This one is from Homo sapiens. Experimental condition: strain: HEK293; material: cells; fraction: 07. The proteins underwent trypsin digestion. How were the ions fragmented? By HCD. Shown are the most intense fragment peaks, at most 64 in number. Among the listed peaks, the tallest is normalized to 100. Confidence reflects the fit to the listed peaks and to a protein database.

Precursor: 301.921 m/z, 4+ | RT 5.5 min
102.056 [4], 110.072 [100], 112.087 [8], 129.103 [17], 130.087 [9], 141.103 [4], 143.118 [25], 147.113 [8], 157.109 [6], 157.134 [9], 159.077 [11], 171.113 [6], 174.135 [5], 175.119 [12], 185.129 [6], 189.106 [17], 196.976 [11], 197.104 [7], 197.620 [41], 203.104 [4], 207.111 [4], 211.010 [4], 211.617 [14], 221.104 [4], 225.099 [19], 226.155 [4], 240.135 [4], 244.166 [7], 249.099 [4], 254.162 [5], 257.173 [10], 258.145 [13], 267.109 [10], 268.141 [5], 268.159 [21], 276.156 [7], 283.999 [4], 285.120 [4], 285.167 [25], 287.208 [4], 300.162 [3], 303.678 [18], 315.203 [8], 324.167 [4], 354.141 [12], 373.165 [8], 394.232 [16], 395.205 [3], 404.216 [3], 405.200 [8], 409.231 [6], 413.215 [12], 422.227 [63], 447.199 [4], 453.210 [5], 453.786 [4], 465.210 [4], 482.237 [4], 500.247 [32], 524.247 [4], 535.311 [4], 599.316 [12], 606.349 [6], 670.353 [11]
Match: RQHLAVSHEK (99%)
PTMs: none
Formula: C51H85N19O15
Theoretical neutral mass: 1203.6473 Da
Explained intensity: 75%
Cleavages seen: 8 of 9
Protein's organism: Homo sapiens
Measured neutral mass: 1203.655 Da
Order taken from the database: R1-Q2
Annotated peaks: 110.072: immonium H | 422.227: b(3) | 500.247: y(4) | 285.167: b(2) | 143.118: int(AV-CO) | 268.159: b(4)++ | 225.099: int(SH) | 303.678: b(5)++ | 129.103: y(1)-H2O | 394.232: a(3) | 211.617: b(3)++ | 258.145: y(2)-H2O | 599.316: y(5) | 354.141: int(SHE) | 413.215: y(3) | 670.353: y(6) | 257.173: a(2) | 267.109: int(HE) | 130.087: y(1)-NH3 | 157.134: int(LA-CO) | 405.200: b(3)-NH3 | 112.087: immonium R-NH3 | 147.113: y(1) | 276.156: y(2) | 197.104: int(SH-CO) | 185.129: int(LA) | 171.113: int(AV) | 606.349: b(5) | 268.141: b(2)-NH3 | 453.210: int(VSHE) | 203.104: b(3)-NH3++ | 102.056: immonium E | 207.111: y(3)++ | 535.311: b(4) | 249.099: int(HE-H2O) | 482.237: y(4)-H2O | 324.167: int(VSH) | 395.205: y(3)-H2O | 404.216: b(3)-H2O | 300.162: y(5)++